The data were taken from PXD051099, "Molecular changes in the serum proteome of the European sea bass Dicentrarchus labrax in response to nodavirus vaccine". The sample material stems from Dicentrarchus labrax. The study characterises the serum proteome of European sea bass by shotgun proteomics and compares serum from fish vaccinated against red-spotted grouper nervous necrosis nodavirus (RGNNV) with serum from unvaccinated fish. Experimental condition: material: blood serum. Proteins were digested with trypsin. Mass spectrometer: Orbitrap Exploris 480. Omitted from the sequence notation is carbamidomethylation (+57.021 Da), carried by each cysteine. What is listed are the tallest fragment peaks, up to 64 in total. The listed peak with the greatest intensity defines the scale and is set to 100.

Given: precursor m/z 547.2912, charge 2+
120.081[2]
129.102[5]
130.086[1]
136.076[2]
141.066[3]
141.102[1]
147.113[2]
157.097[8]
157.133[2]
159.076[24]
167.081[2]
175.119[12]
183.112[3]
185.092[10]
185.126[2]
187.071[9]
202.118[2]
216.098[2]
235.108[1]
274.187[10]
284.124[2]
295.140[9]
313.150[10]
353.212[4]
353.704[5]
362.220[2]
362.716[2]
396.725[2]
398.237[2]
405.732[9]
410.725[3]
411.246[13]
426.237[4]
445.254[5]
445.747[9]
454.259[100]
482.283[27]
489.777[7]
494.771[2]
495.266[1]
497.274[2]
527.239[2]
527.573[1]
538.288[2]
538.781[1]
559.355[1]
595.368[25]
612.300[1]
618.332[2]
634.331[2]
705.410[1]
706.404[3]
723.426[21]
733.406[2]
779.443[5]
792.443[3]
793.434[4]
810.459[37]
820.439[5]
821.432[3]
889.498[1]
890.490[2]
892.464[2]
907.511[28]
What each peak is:
- int PS-CO, 157.097
- a(2), 159.076
- int PS-H2O, 167.081
- y(1), 175.119
- int PS, 185.092
- b(2), 187.071
- int SQ, 216.098
- y(2), 274.187
- b(3), 284.124
- int PSQ-H2O, 295.140
- int PSQ, 313.150
- y(6)-NH3++, 353.704
- y(6)++, 362.220
- y(7)-H2O++, 396.725
- y(7)++, 405.732
- y(3), 411.246
- int PSQL, 426.237
- y(8)-H2O++, 445.254
- y(8)-NH3++, 445.747
- y(8)++, 454.259
- y(4), 482.283
- y(9)++, 489.777
- int PSQLA, 497.274
- precursor-H2O++, 538.288
- precursor-NH3++, 538.781
- y(5), 595.368
- b(6), 612.300
- int PSQLAH, 634.331
- y(6)-NH3, 706.404
- y(6), 723.426
- y(7)-H2O, 792.443
- y(7)-NH3, 793.434
- y(7), 810.459
- y(8)-H2O, 889.498
- y(8)-NH3, 890.490
- y(8), 907.511
Putative IDs:
1. DAPSQLAHVR [near certain, 99%]
Error: +0.2 ppm
Explained intensity: 87%
Cleavages seen: 9 of 9
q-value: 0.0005
Protein match: Apolipoprotein A-I (LOC127362115, A0A8P4GDQ8)
Taxon: Dicentrarchus labrax
Neutral mass: 1092.568 Da
Order taken from the database: none